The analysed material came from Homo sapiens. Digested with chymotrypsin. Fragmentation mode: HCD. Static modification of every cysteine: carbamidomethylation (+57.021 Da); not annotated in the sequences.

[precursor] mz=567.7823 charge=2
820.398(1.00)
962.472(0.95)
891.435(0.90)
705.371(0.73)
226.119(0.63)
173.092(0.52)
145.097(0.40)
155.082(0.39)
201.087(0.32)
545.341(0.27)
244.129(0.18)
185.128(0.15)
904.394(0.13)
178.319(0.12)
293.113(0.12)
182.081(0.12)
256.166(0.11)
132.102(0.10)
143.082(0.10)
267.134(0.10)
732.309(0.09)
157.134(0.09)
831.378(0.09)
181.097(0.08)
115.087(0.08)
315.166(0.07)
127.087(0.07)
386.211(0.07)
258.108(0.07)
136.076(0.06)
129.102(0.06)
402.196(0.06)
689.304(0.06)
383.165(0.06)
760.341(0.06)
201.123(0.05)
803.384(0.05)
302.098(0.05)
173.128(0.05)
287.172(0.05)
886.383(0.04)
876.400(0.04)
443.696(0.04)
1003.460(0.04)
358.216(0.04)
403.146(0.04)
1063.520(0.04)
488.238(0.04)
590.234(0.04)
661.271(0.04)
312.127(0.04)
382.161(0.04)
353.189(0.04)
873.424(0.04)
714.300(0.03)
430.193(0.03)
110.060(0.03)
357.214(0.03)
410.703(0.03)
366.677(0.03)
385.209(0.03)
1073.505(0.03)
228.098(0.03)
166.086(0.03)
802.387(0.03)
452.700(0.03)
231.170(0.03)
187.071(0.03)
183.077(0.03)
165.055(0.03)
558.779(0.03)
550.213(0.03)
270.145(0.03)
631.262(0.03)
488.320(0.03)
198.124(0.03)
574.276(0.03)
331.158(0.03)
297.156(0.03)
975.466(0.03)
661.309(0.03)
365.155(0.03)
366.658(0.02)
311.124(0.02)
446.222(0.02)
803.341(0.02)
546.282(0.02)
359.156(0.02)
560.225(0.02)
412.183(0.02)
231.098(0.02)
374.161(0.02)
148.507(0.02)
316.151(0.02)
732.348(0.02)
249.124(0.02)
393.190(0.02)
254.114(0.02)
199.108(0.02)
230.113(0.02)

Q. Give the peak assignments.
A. int. AA-CO at 115.09, y1+ at 132.10, int. AA at 143.08, a2+ at 145.10, b2-H2O+ at 155.08, b2+ at 173.09, int. TV-CO at 173.13, int. AD at 187.07, int. TV at 201.12, b3-H2O+ at 226.12, y2+ at 231.17, b3+ at 244.13, int. AAD at 258.11, a4+ at 287.17, b4-H2O+ at 297.16, b4+ at 315.17, y6++ at 353.19, int. TAAD at 359.16, int. CGR at 374.16, a5+ at 402.20, y7++ at 410.70, b5-H2O+ at 412.18, b5+ at 430.19, b9-H2O++ at 443.70, y8++ at 446.22, b9++ at 452.70, y4+ at 488.32, y5+ at 545.34, precursor-H2O++ at 558.78, y6+ at 705.37, y7-H2O+ at 802.39, b8+ at 803.34, y7+ at 820.40, y8-H2O+ at 873.42, a9+ at 876.40, b9-H2O+ at 886.38, y8+ at 891.44, b9+ at 904.39, y9+ at 962.47, a10+ at 975.47, b10+ at 1003.46, y10+ at 1063.52

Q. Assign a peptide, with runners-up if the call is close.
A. ATAADCGRTVL - 0.99

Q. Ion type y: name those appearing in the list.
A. y1, y2, y4, y5, y6, y7, y8, y9 and y10.

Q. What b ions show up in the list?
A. b2, b3, b4, b5, b8, b9 and b10.